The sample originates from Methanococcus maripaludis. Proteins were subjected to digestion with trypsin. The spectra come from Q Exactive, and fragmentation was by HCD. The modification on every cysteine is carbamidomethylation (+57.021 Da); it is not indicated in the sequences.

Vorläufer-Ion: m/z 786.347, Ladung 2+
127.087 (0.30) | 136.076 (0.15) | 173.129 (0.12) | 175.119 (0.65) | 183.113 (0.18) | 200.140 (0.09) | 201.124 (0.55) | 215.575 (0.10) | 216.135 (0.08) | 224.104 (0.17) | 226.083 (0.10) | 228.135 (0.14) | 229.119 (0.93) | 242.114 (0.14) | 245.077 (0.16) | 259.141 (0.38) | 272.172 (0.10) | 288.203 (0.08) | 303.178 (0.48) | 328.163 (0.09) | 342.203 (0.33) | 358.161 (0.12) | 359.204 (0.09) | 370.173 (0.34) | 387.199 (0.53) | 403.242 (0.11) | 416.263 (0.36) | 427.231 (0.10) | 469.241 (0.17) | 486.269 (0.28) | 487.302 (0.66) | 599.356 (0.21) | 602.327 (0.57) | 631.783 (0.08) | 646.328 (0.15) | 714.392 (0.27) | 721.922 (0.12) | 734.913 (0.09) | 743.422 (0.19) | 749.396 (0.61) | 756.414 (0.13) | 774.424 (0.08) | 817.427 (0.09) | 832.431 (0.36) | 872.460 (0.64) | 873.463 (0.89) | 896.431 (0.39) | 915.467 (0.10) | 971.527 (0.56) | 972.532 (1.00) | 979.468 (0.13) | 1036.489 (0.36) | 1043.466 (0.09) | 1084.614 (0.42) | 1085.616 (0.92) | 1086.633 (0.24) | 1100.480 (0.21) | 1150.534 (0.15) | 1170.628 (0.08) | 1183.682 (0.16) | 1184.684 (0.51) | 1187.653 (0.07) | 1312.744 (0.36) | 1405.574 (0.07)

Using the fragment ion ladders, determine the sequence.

Taking the precursor at m/z 786.347 with its charge of 2+, we get a neutral mass of 1570.679 Da.

The y ladder begins at 19.018 (water plus a proton) and is read from the C-terminus:
y1 175.119: +156.101 = R
y2 303.178: +128.059 = Q
y3 416.263: +113.085 = L/I
y4 487.302: +71.039 = A
y5 602.327: +115.025 = D
y6 749.396: +147.069 = F
y7 896.431: +147.035 = M(+15.99)
y8 1043.466: +147.035 = M(+15.99)
y9 1100.480: +57.014 = G
MH+ - last y ion: 471.21 = a gap that this step does not resolve

b-ion series, N-terminus onward, starting at 1.007 (a proton):
b2 229.119: +228.112 = a gap (could be D + L/I, or E + V, or M + P, in either order)
b3 358.161: +129.042 = E

Across the two ladders, b 358.161 to the complement of y 1100.480: 114.05 = N

The steps fix <228.112>ENGM(ox)M(ox)FDALQR, where a mass stands for residues that they leave open. L stands for leucine or isoleucine, which have the same mass.

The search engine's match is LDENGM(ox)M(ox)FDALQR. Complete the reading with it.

LD weighs 228.111, for the gap of 228.112.
The whole peptide comes to 1570.676 Da, against 1570.679 measured.

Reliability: firm, 99%
Marked peaks: y1 at 175.119, a2 at 201.124, b2 at 229.119, y2 at 303.178, b3 at 358.161, y3 at 416.263, y4 at 487.302, y5 at 602.327, y6 at 749.396, y7-CH4SO at 832.431, y7 at 896.431, y8-CH4SO at 979.468, y9-CH4SO at 1036.489, y8 at 1043.466, y9 at 1100.480, y10-CH4SO at 1150.534